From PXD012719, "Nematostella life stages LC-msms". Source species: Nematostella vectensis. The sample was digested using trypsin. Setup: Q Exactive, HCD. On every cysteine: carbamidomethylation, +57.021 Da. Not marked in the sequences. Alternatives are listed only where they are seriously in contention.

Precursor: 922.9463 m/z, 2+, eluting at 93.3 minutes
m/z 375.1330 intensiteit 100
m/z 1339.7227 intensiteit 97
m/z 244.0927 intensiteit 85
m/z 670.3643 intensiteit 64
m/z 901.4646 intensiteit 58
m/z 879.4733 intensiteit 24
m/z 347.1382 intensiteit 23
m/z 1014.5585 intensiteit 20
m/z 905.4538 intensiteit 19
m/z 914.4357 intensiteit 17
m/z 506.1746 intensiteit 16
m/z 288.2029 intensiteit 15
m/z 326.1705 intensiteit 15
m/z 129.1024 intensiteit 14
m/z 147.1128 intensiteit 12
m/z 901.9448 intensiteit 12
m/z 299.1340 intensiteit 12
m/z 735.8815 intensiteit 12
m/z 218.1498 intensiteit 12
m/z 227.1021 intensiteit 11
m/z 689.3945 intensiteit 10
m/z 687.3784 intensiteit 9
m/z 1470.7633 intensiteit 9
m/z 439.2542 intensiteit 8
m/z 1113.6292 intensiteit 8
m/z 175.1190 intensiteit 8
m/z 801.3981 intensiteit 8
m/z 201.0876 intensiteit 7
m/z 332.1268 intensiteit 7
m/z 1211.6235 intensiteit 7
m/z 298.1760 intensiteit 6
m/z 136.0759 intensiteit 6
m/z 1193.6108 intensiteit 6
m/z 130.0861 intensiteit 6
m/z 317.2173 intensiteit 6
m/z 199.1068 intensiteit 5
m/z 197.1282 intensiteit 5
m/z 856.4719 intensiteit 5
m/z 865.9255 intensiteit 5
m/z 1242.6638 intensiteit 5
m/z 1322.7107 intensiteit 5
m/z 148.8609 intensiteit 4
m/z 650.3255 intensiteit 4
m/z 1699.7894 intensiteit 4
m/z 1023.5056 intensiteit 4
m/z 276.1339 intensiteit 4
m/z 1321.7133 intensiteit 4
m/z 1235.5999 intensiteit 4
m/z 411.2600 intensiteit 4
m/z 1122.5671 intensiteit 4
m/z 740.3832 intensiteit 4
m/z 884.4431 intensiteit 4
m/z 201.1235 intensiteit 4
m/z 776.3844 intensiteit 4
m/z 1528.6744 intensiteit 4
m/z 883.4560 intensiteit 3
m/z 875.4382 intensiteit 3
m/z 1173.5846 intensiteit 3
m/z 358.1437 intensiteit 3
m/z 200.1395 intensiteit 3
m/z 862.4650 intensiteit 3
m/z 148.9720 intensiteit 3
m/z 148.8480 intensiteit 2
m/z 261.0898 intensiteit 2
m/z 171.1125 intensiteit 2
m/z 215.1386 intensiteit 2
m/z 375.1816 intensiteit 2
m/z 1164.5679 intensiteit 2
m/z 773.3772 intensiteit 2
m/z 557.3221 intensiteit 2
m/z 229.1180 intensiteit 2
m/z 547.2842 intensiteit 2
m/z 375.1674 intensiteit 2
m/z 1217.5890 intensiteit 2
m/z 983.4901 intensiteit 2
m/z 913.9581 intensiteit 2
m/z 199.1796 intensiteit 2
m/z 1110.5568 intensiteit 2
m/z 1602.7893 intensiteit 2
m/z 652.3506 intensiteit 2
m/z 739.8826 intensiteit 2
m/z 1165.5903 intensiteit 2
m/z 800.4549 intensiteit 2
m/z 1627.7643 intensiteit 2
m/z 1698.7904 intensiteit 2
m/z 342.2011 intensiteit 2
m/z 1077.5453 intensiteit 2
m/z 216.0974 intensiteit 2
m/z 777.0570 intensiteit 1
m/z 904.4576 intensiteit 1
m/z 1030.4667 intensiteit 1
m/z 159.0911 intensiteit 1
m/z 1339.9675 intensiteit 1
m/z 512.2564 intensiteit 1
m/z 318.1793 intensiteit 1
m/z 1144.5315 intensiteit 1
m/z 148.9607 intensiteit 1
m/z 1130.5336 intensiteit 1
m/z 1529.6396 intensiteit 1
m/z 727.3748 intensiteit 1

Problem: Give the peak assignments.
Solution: 147.1128 is y1 +K; 218.1498 is y2 +A; 317.2173 is y3 +V; 689.3945 is y6 +RSE; 901.4646 is y8 +PD; 1014.5585 is y9 +L; 1113.6292 is y10 +V; 557.3221 is y10++; 1242.6638 is y11 +E; 1339.7227 is y12 +P; 670.3643 is y12++; 1470.7633 is y13 +M; 735.8815 is y13++; 801.3981 is y14++ +M; 865.9255 is y15++ +E; 244.0927 is b2 +[+43.0058]-AE; 375.1330 is b3 +M; 506.1746 is b4 +M; 1528.6744 is b13; 1698.7904 is b15 +VA; 129.1024 is y1-H2O; 130.0861 is y1-NH3; 200.1395 is y2-H2O; 201.1235 is y2-NH3; 883.4560 is y8-H2O; 884.4431 is y8-NH3; 1321.7133 is y12-H2O; 727.3748 is y13-NH3++; 216.0974 is a2; 347.1382 is a3; 914.4357 is precursor-NH3++; 171.1125 is int VA; 199.1068 is int PE-CO; 227.1021 is int PE; 229.1180 is int EV; 261.0898 is int EM; 326.1705 is int PEV; 342.2011 is int EVL; 358.1437 is int MPE; 439.2542 is int PEVL; 1322.7107 is y12-H2O M+1

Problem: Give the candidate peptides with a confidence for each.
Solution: [+43.0058]-AEMMPEVLPDRSEVAK, probability 90%

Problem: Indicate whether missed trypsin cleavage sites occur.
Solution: 1 skipped, after R11.

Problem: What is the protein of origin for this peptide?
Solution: Thypedin (NEMVEDRAFT_v1g238389, A7RHW3), residues 116 to 131.